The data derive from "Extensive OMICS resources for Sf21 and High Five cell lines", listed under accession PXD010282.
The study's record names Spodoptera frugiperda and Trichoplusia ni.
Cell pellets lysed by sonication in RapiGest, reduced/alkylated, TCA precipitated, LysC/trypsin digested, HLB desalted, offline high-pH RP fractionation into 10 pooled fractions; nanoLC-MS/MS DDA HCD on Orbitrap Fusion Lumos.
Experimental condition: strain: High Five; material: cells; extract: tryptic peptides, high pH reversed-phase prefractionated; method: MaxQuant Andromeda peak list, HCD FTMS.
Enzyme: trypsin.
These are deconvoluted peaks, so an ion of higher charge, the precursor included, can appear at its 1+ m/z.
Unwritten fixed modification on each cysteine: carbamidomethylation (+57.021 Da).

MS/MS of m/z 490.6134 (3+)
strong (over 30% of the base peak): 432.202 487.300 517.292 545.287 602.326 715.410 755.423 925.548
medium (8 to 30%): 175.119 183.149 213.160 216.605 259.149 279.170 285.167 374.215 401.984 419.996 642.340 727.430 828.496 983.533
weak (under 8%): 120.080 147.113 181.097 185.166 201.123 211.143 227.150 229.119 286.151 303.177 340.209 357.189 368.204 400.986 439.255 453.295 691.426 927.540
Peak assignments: 175.119 = y1, 303.177 = y2, 374.215 = y3, 487.300 = y4, 602.326 = y5, 715.410 = y6, 828.496 = y7, 925.548 = y8, 285.167 = b3, 432.202 = b4, 216.605 = b4^2, 545.287 = b5, 642.340 = b6, 755.423 = b7, 983.533 = b9, 286.151 = y2-NH3, 357.189 = y3-NH3, 368.204 = b4-CH4SO, 691.426 = b7-CH4SO, 517.292 = a5, 727.430 = a7, 183.149 = int. IP-CO, 201.123 = int. LD-CO, 211.143 = int. IP, 229.119 = int. LD, 439.255 = int. PLLD
Putative peptide: RGAM[+15.9949]IPLLDLAQR - 0.99
Mods: oxidation on M4
Molecular formula: C63H112N20O18S
Intensity explained: 86%
Stretches of unproven order: R1-A3